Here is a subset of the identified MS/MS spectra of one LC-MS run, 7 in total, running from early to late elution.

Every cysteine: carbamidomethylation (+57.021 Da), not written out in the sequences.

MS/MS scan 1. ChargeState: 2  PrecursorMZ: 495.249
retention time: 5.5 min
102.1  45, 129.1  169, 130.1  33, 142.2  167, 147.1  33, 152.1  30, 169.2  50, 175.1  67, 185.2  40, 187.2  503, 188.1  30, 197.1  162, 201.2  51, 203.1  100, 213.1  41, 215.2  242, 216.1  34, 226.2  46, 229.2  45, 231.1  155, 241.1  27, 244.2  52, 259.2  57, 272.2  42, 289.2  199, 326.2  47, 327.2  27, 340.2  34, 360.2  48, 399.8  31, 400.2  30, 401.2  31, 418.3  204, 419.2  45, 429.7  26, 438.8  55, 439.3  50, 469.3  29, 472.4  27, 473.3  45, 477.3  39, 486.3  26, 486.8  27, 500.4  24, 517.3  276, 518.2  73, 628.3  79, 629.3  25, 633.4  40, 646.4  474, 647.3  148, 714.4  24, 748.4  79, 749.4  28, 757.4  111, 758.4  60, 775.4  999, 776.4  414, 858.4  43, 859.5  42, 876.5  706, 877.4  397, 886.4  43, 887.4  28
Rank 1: ITEEVENR
Conf.: 0.99
Theoretical neutral mass: 988.4825 Da
What each peak is:
102.1  45 = unassigned, 129.1  169 = unassigned, 130.1  33 = unassigned, 142.2  167 = unassigned, 147.1  33 = unassigned, 152.1  30 = unassigned, 169.2  50 = unassigned, 175.1  67 = y1, 185.2  40 = unassigned, 187.2  503 = a2, 188.1  30 = unassigned, 197.1  162 = b2-H2O, 201.2  51 = unassigned, 203.1  100 = unassigned, 213.1  41 = unassigned, 215.2  242 = b2, 216.1  34 = unassigned, 226.2  46 = unassigned, 229.2  45 = unassigned, 231.1  155 = unassigned, 241.1  27 = unassigned, 244.2  52 = unassigned, 259.2  57 = y4^2+, 272.2  42 = y2-NH3, 289.2  199 = y2, 326.2  47 = b3-H2O, 327.2  27 = unassigned, 340.2  34 = unassigned, 360.2  48 = unassigned, 399.8  31 = unassigned, 400.2  30 = y3-H2O, 401.2  31 = y3-NH3, 418.3  204 = y3, 419.2  45 = y3 13C, 429.7  26 = unassigned, 438.8  55 = y7^2+, 439.3  50 = unassigned, 469.3  29 = unassigned, 472.4  27 = unassigned, 473.3  45 = b4, 477.3  39 = unassigned, 486.3  26 = unassigned, 486.8  27 = unassigned, 500.4  24 = y4-NH3, 517.3  276 = y4, 518.2  73 = y4 13C, 628.3  79 = y5-H2O, 629.3  25 = unassigned, 633.4  40 = unassigned, 646.4  474 = y5, 647.3  148 = y5 13C, 714.4  24 = unassigned, 748.4  79 = unassigned, 749.4  28 = unassigned, 757.4  111 = y6-H2O, 758.4  60 = unassigned, 775.4  999 = y6, 776.4  414 = y6 13C, 858.4  43 = y7-H2O, 859.5  42 = unassigned, 876.5  706 = y7, 877.4  397 = y7 13C, 886.4  43 = unassigned, 887.4  28 = unassigned

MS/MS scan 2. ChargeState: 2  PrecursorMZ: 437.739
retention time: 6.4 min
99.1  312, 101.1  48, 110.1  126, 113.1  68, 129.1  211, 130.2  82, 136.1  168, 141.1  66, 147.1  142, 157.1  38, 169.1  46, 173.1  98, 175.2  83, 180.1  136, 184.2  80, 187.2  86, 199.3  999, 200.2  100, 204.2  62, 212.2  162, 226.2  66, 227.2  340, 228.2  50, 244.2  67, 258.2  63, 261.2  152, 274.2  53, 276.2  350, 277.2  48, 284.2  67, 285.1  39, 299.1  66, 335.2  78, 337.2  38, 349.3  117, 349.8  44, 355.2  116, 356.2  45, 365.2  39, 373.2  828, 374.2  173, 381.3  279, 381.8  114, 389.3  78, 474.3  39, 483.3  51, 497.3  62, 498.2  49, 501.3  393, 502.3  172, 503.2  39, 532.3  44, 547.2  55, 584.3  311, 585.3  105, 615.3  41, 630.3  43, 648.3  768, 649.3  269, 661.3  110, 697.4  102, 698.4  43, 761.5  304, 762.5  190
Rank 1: IIM[Oxidation]KPEGA
Conf.: 0.99
Theoretical neutral mass: 873.4630 Da
What each peak is:
99.1  312 = unassigned, 101.1  48 = unassigned, 110.1  126 = unassigned, 113.1  68 = unassigned, 129.1  211 = y2-H2O, 130.2  82 = unassigned, 136.1  168 = unassigned, 141.1  66 = unassigned, 147.1  142 = y2, 157.1  38 = unassigned, 169.1  46 = unassigned, 173.1  98 = unassigned, 175.2  83 = unassigned, 180.1  136 = unassigned, 184.2  80 = unassigned, 187.2  86 = unassigned, 199.3  999 = a2, 200.2  100 = unassigned, 204.2  62 = unassigned, 212.2  162 = unassigned, 226.2  66 = unassigned, 227.2  340 = b2, 228.2  50 = unassigned, 244.2  67 = unassigned, 258.2  63 = y3-H2O, 261.2  152 = unassigned, 274.2  53 = unassigned, 276.2  350 = y3, 277.2  48 = unassigned, 284.2  67 = unassigned, 285.1  39 = unassigned, 299.1  66 = unassigned, 335.2  78 = unassigned, 337.2  38 = unassigned, 349.3  117 = unassigned, 349.8  44 = unassigned, 355.2  116 = y4-H2O, 356.2  45 = unassigned, 365.2  39 = unassigned, 373.2  828 = y4, 374.2  173 = b3, 381.3  279 = y7^2+, 381.8  114 = unassigned, 389.3  78 = unassigned, 474.3  39 = a4, 483.3  51 = y5-H2O, 497.3  62 = unassigned, 498.2  49 = unassigned, 501.3  393 = y5, 502.3  172 = unassigned, 503.2  39 = unassigned, 532.3  44 = unassigned, 547.2  55 = unassigned, 584.3  311 = unassigned, 585.3  105 = unassigned, 615.3  41 = unassigned, 630.3  43 = y6-H2O, 648.3  768 = y6, 649.3  269 = y6 13C, 661.3  110 = unassigned, 697.4  102 = unassigned, 698.4  43 = unassigned, 761.5  304 = y7, 762.5  190 = y7 13C

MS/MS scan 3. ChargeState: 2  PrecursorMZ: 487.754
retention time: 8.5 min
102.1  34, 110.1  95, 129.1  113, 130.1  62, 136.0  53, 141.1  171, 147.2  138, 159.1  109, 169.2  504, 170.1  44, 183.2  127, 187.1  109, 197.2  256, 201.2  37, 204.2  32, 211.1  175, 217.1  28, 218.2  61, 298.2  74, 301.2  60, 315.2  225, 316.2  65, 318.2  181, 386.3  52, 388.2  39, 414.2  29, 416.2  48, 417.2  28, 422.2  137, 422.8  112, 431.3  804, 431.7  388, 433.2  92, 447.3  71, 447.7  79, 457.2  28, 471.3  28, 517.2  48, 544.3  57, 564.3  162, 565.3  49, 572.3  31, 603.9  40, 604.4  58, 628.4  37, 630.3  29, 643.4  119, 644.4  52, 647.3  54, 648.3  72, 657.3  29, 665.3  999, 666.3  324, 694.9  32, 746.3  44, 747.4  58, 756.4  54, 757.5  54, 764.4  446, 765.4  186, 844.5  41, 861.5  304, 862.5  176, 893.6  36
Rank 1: IPVTMDNGK
Conf.: 0.99
Theoretical neutral mass: 973.4903 Da
What each peak is:
102.1  34 = unassigned, 110.1  95 = unassigned, 129.1  113 = y1-H2O, 130.1  62 = unassigned, 136.0  53 = unassigned, 141.1  171 = unassigned, 147.2  138 = y1, 159.1  109 = unassigned, 169.2  504 = unassigned, 170.1  44 = unassigned, 183.2  127 = a2, 187.1  109 = y2-NH3, 197.2  256 = unassigned, 201.2  37 = unassigned, 204.2  32 = y2, 211.1  175 = b2, 217.1  28 = y4^2+, 218.2  61 = unassigned, 298.2  74 = unassigned, 301.2  60 = y3-NH3, 315.2  225 = unassigned, 316.2  65 = unassigned, 318.2  181 = y3, 386.3  52 = unassigned, 388.2  39 = unassigned, 414.2  29 = unassigned, 416.2  48 = y4-NH3, 417.2  28 = unassigned, 422.2  137 = y8-H2O^2+, 422.8  112 = unassigned, 431.3  804 = y8^2+, 431.7  388 = unassigned, 433.2  92 = y4, 447.3  71 = unassigned, 447.7  79 = unassigned, 457.2  28 = unassigned, 471.3  28 = unassigned, 517.2  48 = unassigned, 544.3  57 = unassigned, 564.3  162 = y5, 565.3  49 = y5 13C, 572.3  31 = unassigned, 603.9  40 = unassigned, 604.4  58 = unassigned, 628.4  37 = unassigned, 630.3  29 = unassigned, 643.4  119 = unassigned, 644.4  52 = unassigned, 647.3  54 = y6-H2O, 648.3  72 = y6-NH3, 657.3  29 = b6, 665.3  999 = y6, 666.3  324 = y6 13C, 694.9  32 = unassigned, 746.3  44 = y7-H2O, 747.4  58 = y7-NH3, 756.4  54 = unassigned, 757.5  54 = unassigned, 764.4  446 = y7, 765.4  186 = y7 13C, 844.5  41 = y8-NH3, 861.5  304 = y8, 862.5  176 = y8 13C, 893.6  36 = unassigned

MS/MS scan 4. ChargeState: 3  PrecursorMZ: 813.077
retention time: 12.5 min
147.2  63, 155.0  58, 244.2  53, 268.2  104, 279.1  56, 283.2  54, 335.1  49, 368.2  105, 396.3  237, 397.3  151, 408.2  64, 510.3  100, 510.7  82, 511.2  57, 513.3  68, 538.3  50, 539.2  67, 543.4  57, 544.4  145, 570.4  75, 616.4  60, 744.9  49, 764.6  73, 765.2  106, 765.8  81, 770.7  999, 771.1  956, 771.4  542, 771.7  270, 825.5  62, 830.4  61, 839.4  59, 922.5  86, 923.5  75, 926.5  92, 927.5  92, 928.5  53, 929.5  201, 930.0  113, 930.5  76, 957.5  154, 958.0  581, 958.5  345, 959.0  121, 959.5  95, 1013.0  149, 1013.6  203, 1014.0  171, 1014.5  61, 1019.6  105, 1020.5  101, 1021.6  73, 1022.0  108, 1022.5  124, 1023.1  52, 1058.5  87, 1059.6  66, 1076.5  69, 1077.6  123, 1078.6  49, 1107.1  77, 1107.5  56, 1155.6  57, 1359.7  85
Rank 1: GAPGLQGPTGDKGPQGPPGPTGPPGDK
Conf.: 0.99
Theoretical neutral mass: 2436.2034 Da
What each peak is:
147.2  63 = y1, 155.0  58 = unassigned, 244.2  53 = y2-H2O, 268.2  104 = unassigned, 279.1  56 = unassigned, 283.2  54 = b4, 335.1  49 = unassigned, 368.2  105 = a5, 396.3  237 = b5, 397.3  151 = unassigned, 408.2  64 = unassigned, 510.3  100 = y11^2+, 510.7  82 = unassigned, 511.2  57 = unassigned, 513.3  68 = y5, 538.3  50 = unassigned, 539.2  67 = unassigned, 543.4  57 = unassigned, 544.4  145 = unassigned, 570.4  75 = y6, 616.4  60 = unassigned, 744.9  49 = unassigned, 764.6  73 = unassigned, 765.2  106 = unassigned, 765.8  81 = unassigned, 770.7  999 = y25^3+, 771.1  956 = unassigned, 771.4  542 = unassigned, 771.7  270 = unassigned, 825.5  62 = y9, 830.4  61 = unassigned, 839.4  59 = unassigned, 922.5  86 = y10, 923.5  75 = unassigned, 926.5  92 = unassigned, 927.5  92 = unassigned, 928.5  53 = unassigned, 929.5  201 = unassigned, 930.0  113 = unassigned, 930.5  76 = unassigned, 957.5  154 = y21^2+, 958.0  581 = unassigned, 958.5  345 = unassigned, 959.0  121 = unassigned, 959.5  95 = unassigned, 1013.0  149 = y22-NH3^2+ or y22-H2O^2+, 1013.6  203 = unassigned, 1014.0  171 = unassigned, 1014.5  61 = unassigned, 1019.6  105 = y11, 1020.5  101 = unassigned, 1021.6  73 = unassigned, 1022.0  108 = unassigned, 1022.5  124 = unassigned, 1023.1  52 = unassigned, 1058.5  87 = y12-H2O, 1059.6  66 = unassigned, 1076.5  69 = y12, 1077.6  123 = unassigned, 1078.6  49 = unassigned, 1107.1  77 = unassigned, 1107.5  56 = unassigned, 1155.6  57 = unassigned, 1359.7  85 = unassigned

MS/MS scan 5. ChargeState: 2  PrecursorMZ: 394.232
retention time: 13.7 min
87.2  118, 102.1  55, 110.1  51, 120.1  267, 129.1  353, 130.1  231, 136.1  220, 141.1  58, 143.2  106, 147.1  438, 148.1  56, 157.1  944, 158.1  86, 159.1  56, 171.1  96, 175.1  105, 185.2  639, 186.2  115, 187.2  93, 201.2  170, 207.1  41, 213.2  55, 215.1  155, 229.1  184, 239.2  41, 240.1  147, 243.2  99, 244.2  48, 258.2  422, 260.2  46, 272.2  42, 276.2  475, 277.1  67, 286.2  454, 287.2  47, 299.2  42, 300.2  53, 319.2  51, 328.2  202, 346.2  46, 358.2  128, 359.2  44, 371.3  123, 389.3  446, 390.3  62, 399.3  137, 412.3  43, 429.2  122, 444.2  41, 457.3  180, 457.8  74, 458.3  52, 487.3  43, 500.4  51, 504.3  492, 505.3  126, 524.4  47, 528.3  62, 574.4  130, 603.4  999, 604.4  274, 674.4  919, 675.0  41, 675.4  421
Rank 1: LAVDLEK
Conf.: 0.99
Theoretical neutral mass: 786.4487 Da
What each peak is:
87.2  118 = unassigned, 102.1  55 = unassigned, 110.1  51 = unassigned, 120.1  267 = unassigned, 129.1  353 = y1-H2O, 130.1  231 = unassigned, 136.1  220 = unassigned, 141.1  58 = unassigned, 143.2  106 = unassigned, 147.1  438 = y1, 148.1  56 = unassigned, 157.1  944 = a2, 158.1  86 = unassigned, 159.1  56 = unassigned, 171.1  96 = unassigned, 175.1  105 = unassigned, 185.2  639 = b2, 186.2  115 = unassigned, 187.2  93 = unassigned, 201.2  170 = unassigned, 207.1  41 = unassigned, 213.2  55 = unassigned, 215.1  155 = unassigned, 229.1  184 = unassigned, 239.2  41 = unassigned, 240.1  147 = unassigned, 243.2  99 = unassigned, 244.2  48 = unassigned, 258.2  422 = y2-H2O, 260.2  46 = unassigned, 272.2  42 = unassigned, 276.2  475 = y2, 277.1  67 = unassigned, 286.2  454 = unassigned, 287.2  47 = unassigned, 299.2  42 = unassigned, 300.2  53 = unassigned, 319.2  51 = unassigned, 328.2  202 = unassigned, 346.2  46 = unassigned, 358.2  128 = unassigned, 359.2  44 = unassigned, 371.3  123 = y3-H2O or a4, 389.3  446 = y3, 390.3  62 = y3 13C, 399.3  137 = b4, 412.3  43 = unassigned, 429.2  122 = unassigned, 444.2  41 = unassigned, 457.3  180 = unassigned, 457.8  74 = unassigned, 458.3  52 = unassigned, 487.3  43 = y4-NH3, 500.4  51 = unassigned, 504.3  492 = y4, 505.3  126 = y4 13C, 524.4  47 = unassigned, 528.3  62 = unassigned, 574.4  130 = unassigned, 603.4  999 = y5, 604.4  274 = y5 13C, 674.4  919 = y6, 675.0  41 = unassigned, 675.4  421 = unassigned

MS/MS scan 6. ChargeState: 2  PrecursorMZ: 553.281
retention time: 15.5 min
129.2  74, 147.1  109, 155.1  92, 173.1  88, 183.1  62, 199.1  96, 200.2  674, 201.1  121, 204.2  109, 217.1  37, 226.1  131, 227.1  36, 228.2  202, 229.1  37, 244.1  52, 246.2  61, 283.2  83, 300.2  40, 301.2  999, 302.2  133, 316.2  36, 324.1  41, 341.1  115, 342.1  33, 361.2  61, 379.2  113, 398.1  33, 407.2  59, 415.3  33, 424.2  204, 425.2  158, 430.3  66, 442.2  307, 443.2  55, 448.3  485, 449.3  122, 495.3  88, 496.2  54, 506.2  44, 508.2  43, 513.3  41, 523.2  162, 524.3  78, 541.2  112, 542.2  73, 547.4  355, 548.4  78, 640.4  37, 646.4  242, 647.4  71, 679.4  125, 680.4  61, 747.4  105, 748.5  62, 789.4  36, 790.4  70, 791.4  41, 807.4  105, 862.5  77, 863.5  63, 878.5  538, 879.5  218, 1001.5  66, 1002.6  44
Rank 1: ENDTVVFPGK
Conf.: 0.99
Theoretical neutral mass: 1104.5451 Da
What each peak is:
129.2  74 = y1-H2O, 147.1  109 = y1, 155.1  92 = unassigned, 173.1  88 = unassigned, 183.1  62 = unassigned, 199.1  96 = unassigned, 200.2  674 = unassigned, 201.1  121 = unassigned, 204.2  109 = y2, 217.1  37 = unassigned, 226.1  131 = b2-H2O, 227.1  36 = unassigned, 228.2  202 = unassigned, 229.1  37 = unassigned, 244.1  52 = b2, 246.2  61 = unassigned, 283.2  83 = y3-H2O, 300.2  40 = unassigned, 301.2  999 = y3, 302.2  133 = unassigned, 316.2  36 = unassigned, 324.1  41 = unassigned, 341.1  115 = b3-H2O, 342.1  33 = unassigned, 361.2  61 = unassigned, 379.2  113 = unassigned, 398.1  33 = unassigned, 407.2  59 = unassigned, 415.3  33 = unassigned, 424.2  204 = unassigned, 425.2  158 = unassigned, 430.3  66 = y4-H2O, 442.2  307 = b4-H2O, 443.2  55 = unassigned, 448.3  485 = y4, 449.3  122 = y4 13C, 495.3  88 = unassigned, 496.2  54 = unassigned, 506.2  44 = unassigned, 508.2  43 = unassigned, 513.3  41 = unassigned, 523.2  162 = unassigned, 524.3  78 = unassigned, 541.2  112 = b5-H2O, 542.2  73 = unassigned, 547.4  355 = y5, 548.4  78 = y5 13C, 640.4  37 = b6-H2O, 646.4  242 = y6, 647.4  71 = y6 13C, 679.4  125 = unassigned, 680.4  61 = unassigned, 747.4  105 = y7, 748.5  62 = y7 13C, 789.4  36 = unassigned, 790.4  70 = unassigned, 791.4  41 = unassigned, 807.4  105 = unassigned, 862.5  77 = y8, 863.5  63 = unassigned, 878.5  538 = unassigned, 879.5  218 = unassigned, 1001.5  66 = unassigned, 1002.6  44 = unassigned

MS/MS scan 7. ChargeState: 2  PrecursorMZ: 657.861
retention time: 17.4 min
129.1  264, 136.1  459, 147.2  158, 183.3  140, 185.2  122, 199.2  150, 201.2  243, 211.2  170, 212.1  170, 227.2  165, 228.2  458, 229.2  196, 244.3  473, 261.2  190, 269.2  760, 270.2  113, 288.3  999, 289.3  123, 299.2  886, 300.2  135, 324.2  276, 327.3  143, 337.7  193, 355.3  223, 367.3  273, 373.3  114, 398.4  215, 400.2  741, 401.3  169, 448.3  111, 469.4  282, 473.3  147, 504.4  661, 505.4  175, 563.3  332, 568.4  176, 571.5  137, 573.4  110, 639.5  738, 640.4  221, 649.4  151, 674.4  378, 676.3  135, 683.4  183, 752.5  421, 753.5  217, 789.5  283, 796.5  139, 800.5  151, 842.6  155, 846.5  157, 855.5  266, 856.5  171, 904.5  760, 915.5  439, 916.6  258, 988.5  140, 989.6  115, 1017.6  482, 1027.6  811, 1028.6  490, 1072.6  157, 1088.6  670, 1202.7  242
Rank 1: SRNDQVVLDIR
Conf.: 0.90
Theoretical neutral mass: 1313.7052 Da
What each peak is:
129.1  264 = unassigned, 136.1  459 = unassigned, 147.2  158 = unassigned, 183.3  140 = unassigned, 185.2  122 = unassigned, 199.2  150 = unassigned, 201.2  243 = unassigned, 211.2  170 = unassigned, 212.1  170 = unassigned, 227.2  165 = b2-NH3, 228.2  458 = unassigned, 229.2  196 = unassigned, 244.3  473 = b2, 261.2  190 = unassigned, 269.2  760 = unassigned, 270.2  113 = unassigned, 288.3  999 = y2, 289.3  123 = unassigned, 299.2  886 = unassigned, 300.2  135 = unassigned, 324.2  276 = unassigned, 327.3  143 = unassigned, 337.7  193 = unassigned, 355.3  223 = unassigned, 367.3  273 = unassigned, 373.3  114 = unassigned, 398.4  215 = unassigned, 400.2  741 = b7^2+, 401.3  169 = unassigned, 448.3  111 = unassigned, 469.4  282 = unassigned, 473.3  147 = b4, 504.4  661 = unassigned, 505.4  175 = unassigned, 563.3  332 = unassigned, 568.4  176 = unassigned, 571.5  137 = unassigned, 573.4  110 = unassigned, 639.5  738 = unassigned, 640.4  221 = unassigned, 649.4  151 = unassigned, 674.4  378 = unassigned, 676.3  135 = unassigned, 683.4  183 = b6-NH3, 752.5  421 = unassigned, 753.5  217 = unassigned, 789.5  283 = unassigned, 796.5  139 = unassigned, 800.5  151 = unassigned, 842.6  155 = y7, 846.5  157 = unassigned, 855.5  266 = unassigned, 856.5  171 = unassigned, 904.5  760 = unassigned, 915.5  439 = unassigned, 916.6  258 = unassigned, 988.5  140 = unassigned, 989.6  115 = unassigned, 1017.6  482 = unassigned, 1027.6  811 = b9, 1028.6  490 = b9 13C, 1072.6  157 = unassigned, 1088.6  670 = unassigned, 1202.7  242 = unassigned

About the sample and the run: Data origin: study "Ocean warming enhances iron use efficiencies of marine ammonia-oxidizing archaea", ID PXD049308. Species sampled: Nitrosopumilus maritimus SCM1. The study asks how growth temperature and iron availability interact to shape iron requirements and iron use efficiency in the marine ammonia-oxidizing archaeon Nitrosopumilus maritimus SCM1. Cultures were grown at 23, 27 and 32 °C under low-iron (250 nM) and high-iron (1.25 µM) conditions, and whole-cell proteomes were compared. The digestion used trypsin. The instrument used was Orbitrap Fusion. The fragment scans are low resolution (about ±0.5 m/z).